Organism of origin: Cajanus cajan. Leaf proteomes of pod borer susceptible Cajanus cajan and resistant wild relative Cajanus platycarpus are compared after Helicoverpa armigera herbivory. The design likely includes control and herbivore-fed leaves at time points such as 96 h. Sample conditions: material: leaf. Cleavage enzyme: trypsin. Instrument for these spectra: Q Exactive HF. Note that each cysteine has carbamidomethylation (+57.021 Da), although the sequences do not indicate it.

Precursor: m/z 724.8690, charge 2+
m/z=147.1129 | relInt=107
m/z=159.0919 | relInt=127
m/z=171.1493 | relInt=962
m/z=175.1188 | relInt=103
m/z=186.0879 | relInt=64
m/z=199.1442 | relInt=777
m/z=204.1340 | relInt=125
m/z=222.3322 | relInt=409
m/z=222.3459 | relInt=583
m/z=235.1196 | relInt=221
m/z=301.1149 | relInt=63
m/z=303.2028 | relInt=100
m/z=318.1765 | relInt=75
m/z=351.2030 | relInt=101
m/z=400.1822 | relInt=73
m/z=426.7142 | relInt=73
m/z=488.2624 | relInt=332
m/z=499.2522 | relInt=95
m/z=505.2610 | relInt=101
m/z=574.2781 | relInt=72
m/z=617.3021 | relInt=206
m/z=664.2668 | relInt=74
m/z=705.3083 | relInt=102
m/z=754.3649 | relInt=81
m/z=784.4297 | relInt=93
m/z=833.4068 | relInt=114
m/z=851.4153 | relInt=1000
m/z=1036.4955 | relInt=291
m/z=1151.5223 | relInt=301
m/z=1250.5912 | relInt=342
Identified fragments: 147.1129: y1 +K; 351.2030: y3 +GF; 488.2624: y4 +H; 617.3021: y5 +E; 754.3649: y6 +H; 851.4153: y7 +P; 1036.4955: y9 +GQ; 1151.5223: y10 +D; 1250.5912: y11 +V; 199.1442: b2 +VV; 833.4068: y7-H2O; 171.1493: a2; 186.0879: GQ internal; 235.1196: PH internal; 301.1149: DGQ internal; 400.1822: VDGQ internal; 705.3083: PHEHGF internal
Ranking:
1. VVVDGQPHEHGFK (confidence 99%)
PTMs: none | Calculated mass: 1447.7208 Da | Species: Cajanus cajan | Stretches of unproven order: G5-Q6, G11-F12